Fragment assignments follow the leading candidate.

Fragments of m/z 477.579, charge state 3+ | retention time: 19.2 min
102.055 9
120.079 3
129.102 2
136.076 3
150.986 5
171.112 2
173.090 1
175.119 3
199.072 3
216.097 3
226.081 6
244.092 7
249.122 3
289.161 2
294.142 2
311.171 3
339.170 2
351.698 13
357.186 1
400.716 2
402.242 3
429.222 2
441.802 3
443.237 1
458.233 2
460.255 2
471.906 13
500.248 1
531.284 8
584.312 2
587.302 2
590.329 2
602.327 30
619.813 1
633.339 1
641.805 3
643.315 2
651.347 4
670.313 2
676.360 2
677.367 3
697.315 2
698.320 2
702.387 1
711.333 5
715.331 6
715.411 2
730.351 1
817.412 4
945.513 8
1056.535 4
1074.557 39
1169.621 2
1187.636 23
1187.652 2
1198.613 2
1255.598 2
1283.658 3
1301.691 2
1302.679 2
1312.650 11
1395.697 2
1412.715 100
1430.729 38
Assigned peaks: 175.119 = y1, 460.255 = y3, 702.387 = y5, 351.698 = y5(2+), 817.412 = y6, 945.513 = y7, 1074.557 = y8, 1187.636 = y9, 1301.691 = y10, 651.347 = y10(2+), 244.092 = b2, 443.237 = y3-NH3, 1056.535 = y8-H2O, 1169.621 = y9-H2O, 1283.658 = y10-H2O, 226.081 = b2-H2O, 339.170 = b3-H2O, 711.333 = b6-H2O, 619.813 = b10-H2O(2+), 102.055 = a1, 216.097 = a2, 471.906 = precursor-NH3(3+), 1430.729 = precursor
Best hit: ENIEKDLERER (prob. 0.50) / ENIEKDIERER (prob. 0.50)

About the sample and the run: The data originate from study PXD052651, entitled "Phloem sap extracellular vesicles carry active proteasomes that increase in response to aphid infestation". In terms of species, the sample is from Cucumis melo var. momordica. Conditions of this sample: material: phloem sap extracellular vesicles. The digesting enzyme was trypsin. MS used: TripleTOF 5600.